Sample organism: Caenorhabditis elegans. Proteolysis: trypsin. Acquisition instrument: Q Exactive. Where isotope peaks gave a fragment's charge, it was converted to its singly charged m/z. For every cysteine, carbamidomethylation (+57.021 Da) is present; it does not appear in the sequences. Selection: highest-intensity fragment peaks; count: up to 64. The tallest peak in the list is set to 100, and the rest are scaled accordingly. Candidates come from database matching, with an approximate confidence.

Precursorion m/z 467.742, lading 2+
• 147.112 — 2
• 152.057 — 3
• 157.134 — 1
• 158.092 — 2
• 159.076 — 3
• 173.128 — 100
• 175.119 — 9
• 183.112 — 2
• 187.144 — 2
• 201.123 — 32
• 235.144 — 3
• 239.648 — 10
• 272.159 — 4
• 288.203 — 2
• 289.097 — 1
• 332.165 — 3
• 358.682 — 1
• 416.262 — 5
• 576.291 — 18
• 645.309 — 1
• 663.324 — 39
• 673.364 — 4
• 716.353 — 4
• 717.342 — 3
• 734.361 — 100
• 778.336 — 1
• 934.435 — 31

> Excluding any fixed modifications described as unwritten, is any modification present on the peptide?
Negative.

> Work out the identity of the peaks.
y1+ +R 175.119
y2+ +L 288.203
y3+ +Q 416.262
y4+ +C 576.291
y5+ +S 663.324
y5++ 332.165
y6+ +A 734.361
b2+ +SL 201.123
b3+ +A 272.159
y1-NH3+ 158.092
y5-H2O+ 645.309
y6-H2O+ 716.353
y6-H2O++ 358.682
b2-H2O+ 183.112
a2+ 173.128
internal AS 159.076
internal CQ 289.097

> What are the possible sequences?
  SLASCQLR	secure, 99%

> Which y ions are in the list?
y1, y2, y3, y4, y5 and y6.

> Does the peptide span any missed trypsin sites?
No site was missed.